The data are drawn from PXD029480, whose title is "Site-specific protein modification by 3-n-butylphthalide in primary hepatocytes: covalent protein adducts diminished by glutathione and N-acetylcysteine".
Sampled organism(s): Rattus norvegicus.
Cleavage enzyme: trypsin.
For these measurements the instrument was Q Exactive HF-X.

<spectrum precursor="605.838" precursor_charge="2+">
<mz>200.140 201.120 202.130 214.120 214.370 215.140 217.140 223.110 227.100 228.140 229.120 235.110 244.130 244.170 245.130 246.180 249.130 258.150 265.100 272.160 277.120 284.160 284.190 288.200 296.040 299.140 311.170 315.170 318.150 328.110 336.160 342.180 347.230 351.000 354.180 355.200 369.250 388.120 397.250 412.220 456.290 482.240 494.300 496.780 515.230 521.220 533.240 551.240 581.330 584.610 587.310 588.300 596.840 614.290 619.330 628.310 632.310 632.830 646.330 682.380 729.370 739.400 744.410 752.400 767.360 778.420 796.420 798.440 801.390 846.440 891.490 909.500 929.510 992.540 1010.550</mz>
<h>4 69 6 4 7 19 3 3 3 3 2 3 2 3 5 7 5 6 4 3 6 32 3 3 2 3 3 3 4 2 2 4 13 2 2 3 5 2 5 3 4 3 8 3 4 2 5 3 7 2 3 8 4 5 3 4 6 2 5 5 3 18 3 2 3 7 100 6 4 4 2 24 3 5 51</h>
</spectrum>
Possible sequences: {"TVTLGGTSFTVK": "almost certain"}
Chemical formula: C54H91N13O18
Monoisotopic mass: 1209.6605 Da
Explained intensity: 67%
Protein match: Protein FAM210A (Fam210a, Q5XIJ4)
Location: 204-215
Measured neutral mass: 1209.661 Da
Order taken from the database: T1-V2, V11-K12
Explained peaks: 201.12 (b2); 215.14 (int. TL); 235.11 (int. SF); 246.18 (y2); 272.16 (int. TLG); 284.16 (b3-H2O); 347.23 (y3); 397.25 (b4-H2O); 494.30 (y4); 496.78 (y10-H2O(2+)); 581.33 (y5); 596.84 (precursor-H2O(2+)); 682.38 (y6); 739.40 (y7); 778.42 (y8-H2O); 796.42 (y8); 846.44 (b9-H2O); 891.49 (y9-H2O); 909.50 (y9); 992.54 (y10-H2O); 1010.55 (y10)